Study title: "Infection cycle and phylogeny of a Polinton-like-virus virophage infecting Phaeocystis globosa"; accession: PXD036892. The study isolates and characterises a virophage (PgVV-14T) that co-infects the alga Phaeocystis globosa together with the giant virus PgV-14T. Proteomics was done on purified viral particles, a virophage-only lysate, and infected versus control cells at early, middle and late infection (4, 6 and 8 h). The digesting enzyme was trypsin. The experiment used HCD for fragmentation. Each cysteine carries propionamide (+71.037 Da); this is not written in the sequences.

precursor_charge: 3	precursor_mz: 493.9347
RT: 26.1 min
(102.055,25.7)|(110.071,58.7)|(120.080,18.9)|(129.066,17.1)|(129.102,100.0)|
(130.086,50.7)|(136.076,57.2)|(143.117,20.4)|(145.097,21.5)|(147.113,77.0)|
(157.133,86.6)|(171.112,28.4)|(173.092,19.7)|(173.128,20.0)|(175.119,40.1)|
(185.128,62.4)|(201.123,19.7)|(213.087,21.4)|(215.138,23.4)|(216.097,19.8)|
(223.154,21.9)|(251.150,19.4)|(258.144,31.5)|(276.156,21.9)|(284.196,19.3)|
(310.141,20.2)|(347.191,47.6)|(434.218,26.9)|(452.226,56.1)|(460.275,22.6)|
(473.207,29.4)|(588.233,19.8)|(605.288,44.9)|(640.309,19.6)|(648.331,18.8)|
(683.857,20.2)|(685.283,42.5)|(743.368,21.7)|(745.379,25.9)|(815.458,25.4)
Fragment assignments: 147.113 is y1 +K | 276.156 is y2 +E | 347.191 is y3 +A | 460.275 is y4 +I | 815.458 is y8 | 648.331 is y13^2 | 683.857 is y14^2 +A | 185.128 is b2 +IA | 129.102 is y1-H2O | 130.086 is y1-NH3 | 258.144 is y2-H2O | 157.133 is a2 | 102.055 is imm(E) | 110.071 is imm(H)
Peptide candidates:
#1 IATNAGHNGAIIAEK (confidence 0.99)
Modifications: none | Chemical formula: C63H106N20O21 | Matched intensity: 48% | Cleavages seen: 7 of 14 | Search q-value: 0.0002 | Precursor neutral mass: 1478.782 Da | Residues the ladder does not order: T3-H7, N8-I11